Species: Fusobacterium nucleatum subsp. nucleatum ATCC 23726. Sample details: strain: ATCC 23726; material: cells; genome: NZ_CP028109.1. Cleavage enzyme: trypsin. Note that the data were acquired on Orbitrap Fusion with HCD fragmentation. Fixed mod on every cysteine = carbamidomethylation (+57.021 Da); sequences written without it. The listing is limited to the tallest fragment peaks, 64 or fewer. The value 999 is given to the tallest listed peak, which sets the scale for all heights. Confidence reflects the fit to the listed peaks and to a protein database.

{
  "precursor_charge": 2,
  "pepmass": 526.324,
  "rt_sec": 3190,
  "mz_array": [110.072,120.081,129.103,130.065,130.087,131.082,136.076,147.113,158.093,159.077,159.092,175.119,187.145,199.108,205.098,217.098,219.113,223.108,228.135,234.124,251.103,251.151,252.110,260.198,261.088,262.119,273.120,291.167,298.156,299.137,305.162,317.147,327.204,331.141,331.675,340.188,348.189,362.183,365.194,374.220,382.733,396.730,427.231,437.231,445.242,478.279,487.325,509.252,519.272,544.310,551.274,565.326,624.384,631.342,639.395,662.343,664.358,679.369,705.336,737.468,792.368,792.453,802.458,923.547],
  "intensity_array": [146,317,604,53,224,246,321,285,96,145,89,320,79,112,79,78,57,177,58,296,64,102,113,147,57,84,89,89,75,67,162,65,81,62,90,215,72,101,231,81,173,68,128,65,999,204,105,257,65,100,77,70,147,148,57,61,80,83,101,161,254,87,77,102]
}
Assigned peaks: 147.113 (y1), 260.198 (y2), 487.325 (y4), 624.384 (y5), 737.468 (y6), 923.547 (y7), 565.326 (b4), 679.369 (b5), 340.188 (b5^2), 792.453 (b6), 396.730 (b6^2), 129.103 (y1-H2O), 130.087 (y1-NH3), 298.156 (b2-NH3), 662.343 (b5-NH3), 331.675 (b5-NH3^2), 365.194 (internal LHN), 437.231 (internal WLH), 478.279 (internal LHNI), 551.274 (internal WLHN), 110.072 (imm(H)), 159.092 (imm(W))
Ranked matches: {"KWLHNIIK": 0.99}
Modified residues: none
Chemical formula: C51H82N14O10
Monoisotopic mass: 1050.6338 Da
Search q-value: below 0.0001
Likely also present: SANFSVPGSGK (2+), giving 159.077 (b2), 273.120 (b3), 291.167 (y3), 348.189 (y4), 445.242 (y5), 544.310 (y6), 631.342 (y7)